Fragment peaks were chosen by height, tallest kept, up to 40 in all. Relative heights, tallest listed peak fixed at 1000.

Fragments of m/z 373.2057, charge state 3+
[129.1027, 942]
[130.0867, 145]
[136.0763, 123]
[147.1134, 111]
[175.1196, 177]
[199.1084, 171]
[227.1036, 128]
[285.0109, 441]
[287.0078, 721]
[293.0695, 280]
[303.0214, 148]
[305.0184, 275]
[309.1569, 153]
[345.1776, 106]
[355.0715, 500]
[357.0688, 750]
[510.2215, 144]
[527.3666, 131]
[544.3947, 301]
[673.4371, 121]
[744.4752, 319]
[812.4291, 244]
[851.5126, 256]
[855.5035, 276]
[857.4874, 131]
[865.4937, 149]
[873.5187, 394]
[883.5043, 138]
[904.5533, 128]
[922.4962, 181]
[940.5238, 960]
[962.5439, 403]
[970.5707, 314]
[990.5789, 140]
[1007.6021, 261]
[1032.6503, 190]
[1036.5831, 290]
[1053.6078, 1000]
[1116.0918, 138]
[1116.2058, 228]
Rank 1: M[Oxidation]PEAEKRKL 0.99
Modified residues: oxidation on M1
Matched intensity: 17%
Protein: Peroxisome proliferator-activated receptor delta (PPARD, Q03181)
Protein positions: 148-156
Precursor neutral mass: 1116.595 Da
Ions assigned:
  544.3947 y4
  673.4371 y5
  744.4752 y6
  873.5187 y7
  970.5707 y8
  527.3666 y4-NH3
  855.5035 y7-H2O
  510.2215 b5-CH4SO

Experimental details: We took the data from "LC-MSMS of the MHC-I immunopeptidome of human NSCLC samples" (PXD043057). Species: Homo sapiens. Recorded for this sample: material: lung tumor tissue; clinical group: non-small cell lung carcinoma; extract: MHC class I immunoprecipitation (W6/32), eluted peptides. No protease was added before measurement. The instrument was orbitrap.